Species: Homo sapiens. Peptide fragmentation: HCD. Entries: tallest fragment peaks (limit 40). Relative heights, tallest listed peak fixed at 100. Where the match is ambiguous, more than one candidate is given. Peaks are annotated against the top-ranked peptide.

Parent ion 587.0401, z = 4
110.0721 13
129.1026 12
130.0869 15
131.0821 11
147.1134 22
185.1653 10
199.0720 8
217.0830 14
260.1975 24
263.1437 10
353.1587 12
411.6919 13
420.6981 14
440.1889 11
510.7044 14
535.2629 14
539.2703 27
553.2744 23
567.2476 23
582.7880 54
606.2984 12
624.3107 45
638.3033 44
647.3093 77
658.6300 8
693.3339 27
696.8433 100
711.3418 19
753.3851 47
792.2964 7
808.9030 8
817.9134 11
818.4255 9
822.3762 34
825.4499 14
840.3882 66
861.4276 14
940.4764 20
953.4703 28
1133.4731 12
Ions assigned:
- 147.1134: y1+ +K
- 260.1975: y2+ +I
- 825.4499: y7+
- 940.4764: y8+ +D
- 539.2703: y9++ +H
- 582.7880: y10++ +S
- 647.3093: y11++ +E
- 696.8433: y12++ +V
- 753.3851: y13++ +L
- 817.9134: y14++ +E
- 861.4276: y15++ +S
- 353.1587: b4+
- 440.1889: b5+ +S
- 553.2744: b6+ +L
- 624.3107: b7+ +A
- 711.3418: b8+ +S
- 840.3882: b9+ +E
- 420.6981: b9++
- 953.4703: b10+ +L
- 129.1026: y1-H2O+
- 130.0869: y1-NH3+
- 638.3033: y11-H2O++
- 808.9030: y14-H2O++
- 535.2629: b6-H2O+
- 606.2984: b7-H2O+
- 693.3339: b8-H2O+
- 822.3762: b9-H2O+
- 411.6919: b9-H2O++
- 131.0821: a2+
- 199.0720: internal SE-H2O
- 217.0830: internal SE
- 110.0721: immonium H
Interpretation: SAGHSLASELVESHDGHEEIIK (secure, 99%)
Error: +0.8 ppm; Share of listed intensity explained: 90%; Bonds covered: 14 of 21; Protein's organism: Homo sapiens; Stretches of unproven order: S1-H4, G16-I20